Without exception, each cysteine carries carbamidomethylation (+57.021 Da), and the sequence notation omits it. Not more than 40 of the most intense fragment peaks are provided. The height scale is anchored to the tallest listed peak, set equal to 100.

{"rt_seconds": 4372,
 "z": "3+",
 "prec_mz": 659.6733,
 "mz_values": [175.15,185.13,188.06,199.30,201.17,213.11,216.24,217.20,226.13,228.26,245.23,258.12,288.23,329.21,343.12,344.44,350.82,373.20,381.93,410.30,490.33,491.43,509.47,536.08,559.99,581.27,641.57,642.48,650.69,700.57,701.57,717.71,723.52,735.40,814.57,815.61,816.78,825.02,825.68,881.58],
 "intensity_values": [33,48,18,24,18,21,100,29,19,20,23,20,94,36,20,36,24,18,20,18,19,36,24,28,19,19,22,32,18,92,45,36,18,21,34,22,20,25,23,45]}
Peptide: SQLSQFKDQTNPLSDLR (confidence 99%)
Mods: none
Chemical formula: C84H137N25O30
Theoretical neutral mass: 1975.9963 Da
Precursor mass error: +0.9 ppm
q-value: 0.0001
Protein match: DNA-directed RNA polymerase subunit beta (rpoB, Q9RVV9)
Protein positions: 418-434
Precursor neutral mass: 1975.998 Da
Residues the ladder does not order: S1-Q2, S4-Q5, F6-K7, D8-T10, P12-L13, S14-D15
Fragment annotation:
ion	m/z
y1 +R	175.15
y2 +L	288.23
y4 +SD	490.33
y6 +PL	700.57
y6++	350.82
y7 +N	814.57
y12++	717.71
y14++ +SQ	825.02
y15++ +L	881.58
b2 +SQ	216.24
b3 +L	329.21
b7++	410.30
b13-H2O++	735.40
a2	188.06
y6 isotope	701.57
y7 isotope	815.61

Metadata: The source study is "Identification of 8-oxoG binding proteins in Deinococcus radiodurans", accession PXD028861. Sample from Deinococcus radiodurans R1 = ATCC 13939 = DSM 20539. Digestion: trypsin. The fragments were produced by HCD. Fragment tolerance: 0.5 m/z.